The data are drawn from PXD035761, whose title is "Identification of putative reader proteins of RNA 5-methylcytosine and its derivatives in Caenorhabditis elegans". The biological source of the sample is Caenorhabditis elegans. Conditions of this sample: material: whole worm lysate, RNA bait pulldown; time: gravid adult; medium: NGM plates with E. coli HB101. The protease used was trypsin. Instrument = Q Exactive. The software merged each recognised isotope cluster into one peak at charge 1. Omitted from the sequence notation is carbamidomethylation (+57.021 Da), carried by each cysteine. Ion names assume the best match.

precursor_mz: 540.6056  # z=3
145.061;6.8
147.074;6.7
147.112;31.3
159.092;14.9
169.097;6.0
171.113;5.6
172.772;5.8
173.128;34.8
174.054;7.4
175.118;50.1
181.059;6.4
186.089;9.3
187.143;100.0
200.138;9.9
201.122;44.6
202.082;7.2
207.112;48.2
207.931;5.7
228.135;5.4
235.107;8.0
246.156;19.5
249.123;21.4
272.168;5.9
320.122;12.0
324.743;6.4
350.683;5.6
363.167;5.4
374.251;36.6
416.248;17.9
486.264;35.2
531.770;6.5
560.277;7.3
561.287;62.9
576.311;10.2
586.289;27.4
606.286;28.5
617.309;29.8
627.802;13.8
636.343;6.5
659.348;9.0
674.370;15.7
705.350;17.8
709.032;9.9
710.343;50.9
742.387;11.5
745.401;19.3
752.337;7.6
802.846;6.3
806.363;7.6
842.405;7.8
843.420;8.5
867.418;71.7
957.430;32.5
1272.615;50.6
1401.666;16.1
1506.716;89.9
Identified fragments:
mz,ion
147.112,y1 +K
374.251,y3 +AR
576.311,y5 +SD
705.350,y6 +E
842.405,y7 +H
957.430,y8 +D
586.289,y10++ +TL
1272.615,y11 +T
710.343,y12++ +F
1506.716,y13 +S
201.122,b2 +IS
627.802,y11-H2O++
1401.666,y12-H2O
173.128,a2
Proposed peptide: ISFTTLDHESDARK (prob. 99%)
Mods: none
Chemical formula: C69H110N20O25
Calculated monoisotopic mass: 1618.7951 Da
Precursor mass error: -0.1 ppm
Matched intensity: 39%
Bonds covered: 10 of 13
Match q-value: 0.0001
Organism: Caenorhabditis elegans
Measured neutral mass: 1618.795 Da
Order not shown by the fragments: T5-L6, S10-D11, A12-R13